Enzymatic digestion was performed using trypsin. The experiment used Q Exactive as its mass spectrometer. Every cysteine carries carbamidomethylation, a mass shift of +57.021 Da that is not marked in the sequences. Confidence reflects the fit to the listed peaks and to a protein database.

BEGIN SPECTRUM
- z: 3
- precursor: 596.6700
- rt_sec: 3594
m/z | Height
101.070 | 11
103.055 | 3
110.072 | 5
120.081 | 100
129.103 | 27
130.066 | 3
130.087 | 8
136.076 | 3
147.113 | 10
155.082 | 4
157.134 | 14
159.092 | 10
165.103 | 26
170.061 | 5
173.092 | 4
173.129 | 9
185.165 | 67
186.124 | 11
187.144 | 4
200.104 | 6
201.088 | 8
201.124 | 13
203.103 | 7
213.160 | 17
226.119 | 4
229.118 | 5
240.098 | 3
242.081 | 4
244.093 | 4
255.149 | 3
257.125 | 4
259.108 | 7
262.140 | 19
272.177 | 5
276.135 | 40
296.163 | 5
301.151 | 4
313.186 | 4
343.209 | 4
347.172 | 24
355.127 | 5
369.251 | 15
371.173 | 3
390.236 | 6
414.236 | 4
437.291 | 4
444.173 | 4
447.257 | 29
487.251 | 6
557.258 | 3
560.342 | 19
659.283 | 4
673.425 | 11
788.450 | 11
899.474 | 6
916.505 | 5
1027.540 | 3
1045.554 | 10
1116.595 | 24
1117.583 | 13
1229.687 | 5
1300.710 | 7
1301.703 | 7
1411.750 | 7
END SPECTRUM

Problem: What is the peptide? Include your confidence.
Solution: LVFQALAEQDLLGKDK [0.99]

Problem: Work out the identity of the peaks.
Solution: imm(Q) 101.070, imm(F) 120.081, y1-H2O 129.103, y1-NH3 130.087, y1 147.113, AE-CO internal 173.092, a2 185.165, GK internal 186.124, QA internal 200.104, AE internal 201.088, DL-CO internal 201.124, b2 213.160, DL internal 229.118, QD internal 244.093, y2 262.140, FQ internal 276.135, GKD internal 301.151, QAL internal 313.186, FQA internal 347.172, y3 390.236, LGKD internal 414.236, AEQD internal 444.173, y4 447.257, y5 560.342, y6 673.425, y7 788.450, y8 916.505, y9-H2O 1027.540, y9 1045.554, y10 1116.595, y11 1229.687, y12 1300.710, y12 isotope 1301.703, y13-NH3 1411.750